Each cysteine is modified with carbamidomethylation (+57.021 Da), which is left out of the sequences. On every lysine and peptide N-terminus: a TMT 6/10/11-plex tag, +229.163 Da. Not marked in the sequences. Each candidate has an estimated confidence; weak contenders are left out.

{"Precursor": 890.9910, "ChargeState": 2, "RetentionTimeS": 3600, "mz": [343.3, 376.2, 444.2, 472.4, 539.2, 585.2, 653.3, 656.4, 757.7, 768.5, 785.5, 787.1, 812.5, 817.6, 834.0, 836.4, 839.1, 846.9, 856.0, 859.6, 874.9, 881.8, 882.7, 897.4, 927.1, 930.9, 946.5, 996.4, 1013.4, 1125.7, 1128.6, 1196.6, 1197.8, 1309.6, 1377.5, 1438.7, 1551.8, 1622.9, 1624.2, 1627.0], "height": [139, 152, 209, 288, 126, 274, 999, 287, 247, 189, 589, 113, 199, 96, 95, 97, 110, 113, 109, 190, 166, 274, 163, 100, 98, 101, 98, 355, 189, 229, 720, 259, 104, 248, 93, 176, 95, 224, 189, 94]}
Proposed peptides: {"LELAEVEDNYK": 0.99}
Modifications: only the fixed ones
Chemical formula: C74[13C]8H131N15[15N]2O26
Mass error: +0.8 ppm
Intensity explained: 67%
Bonds covered: 10 of 10
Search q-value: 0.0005
Source protein: Tax1-binding protein 1 homolog (Tax1bp1, Q3UKC1)
Residues whose order the peaks leave open: none
Fragment assignments:
m/z 653.3: y3
m/z 1128.6: b8
m/z 785.5: b5
m/z 996.4: y6
m/z 472.4: b2
m/z 656.4: b4
m/z 585.2: b3
m/z 881.8: prec-H2O²⁺
m/z 1196.6: y8
m/z 1309.6: y9
m/z 1125.7: y7
m/z 444.2: a2
m/z 768.5: y4
m/z 1013.4: b7
m/z 1438.7: y10
m/z 376.2: y1
m/z 343.3: b1
m/z 539.2: y2
m/z 897.4: y5

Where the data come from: The study covers Homo sapiens and Mus musculus. Recorded for this sample: material: sorted blood reticulocytes; method: TMT multiplexed, SPS-MS3 with FAIMS; fraction: BPRP fraction 11. The protein sample was treated with trypsin for digestion. Fragmentation: CID. Fragment masses are of low resolution, good to about 0.5 m/z.